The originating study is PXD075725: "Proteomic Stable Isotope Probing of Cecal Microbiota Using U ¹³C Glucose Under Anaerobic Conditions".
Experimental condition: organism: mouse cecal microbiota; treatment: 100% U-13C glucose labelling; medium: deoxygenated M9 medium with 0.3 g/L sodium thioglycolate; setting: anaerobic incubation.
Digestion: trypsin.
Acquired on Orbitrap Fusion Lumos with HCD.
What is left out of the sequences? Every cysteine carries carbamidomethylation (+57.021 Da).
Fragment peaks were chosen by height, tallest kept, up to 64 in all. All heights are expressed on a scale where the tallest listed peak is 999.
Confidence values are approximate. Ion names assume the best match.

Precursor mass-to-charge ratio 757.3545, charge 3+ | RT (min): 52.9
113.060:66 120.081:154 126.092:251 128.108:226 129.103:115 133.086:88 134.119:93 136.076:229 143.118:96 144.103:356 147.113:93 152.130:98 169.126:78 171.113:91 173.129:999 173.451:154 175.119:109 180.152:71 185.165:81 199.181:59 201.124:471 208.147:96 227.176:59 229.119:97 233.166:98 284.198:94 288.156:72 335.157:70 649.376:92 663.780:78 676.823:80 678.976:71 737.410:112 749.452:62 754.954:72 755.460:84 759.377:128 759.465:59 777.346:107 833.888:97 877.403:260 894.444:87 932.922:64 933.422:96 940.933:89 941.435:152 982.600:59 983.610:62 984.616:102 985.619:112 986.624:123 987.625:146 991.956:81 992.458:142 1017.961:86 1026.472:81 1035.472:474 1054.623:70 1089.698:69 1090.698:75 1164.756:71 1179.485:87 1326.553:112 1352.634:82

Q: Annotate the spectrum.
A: 120.081 = imm. F, 136.076 = imm. Y, 173.129 = a2, 175.119 = y1, 201.124 = b2, 288.156 = b3, 663.780 = y11^2+, 777.346 = y13^2+, 833.888 = y14^2+, 877.403 = y15^2+, 941.435 = y16^2+, 991.956 = y17^2+, 992.458 = y17^2+ isotope, 1026.472 = y18-H2O^2+, 1035.472 = y18^2+, 1179.485 = y10, 1326.553 = y11

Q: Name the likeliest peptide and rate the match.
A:
#1 TVSTQSLNIFGDHSDVYACR - 99%

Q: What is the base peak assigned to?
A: m/z 173.129 represents a2, namely the first 2 residues (TV), charge 1+, minus CO.

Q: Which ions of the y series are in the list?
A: y1, y10, y11, y13, y14, y15, y16, y17 and y18.

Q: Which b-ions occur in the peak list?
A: b2 and b3.

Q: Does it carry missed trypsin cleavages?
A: Count: 0.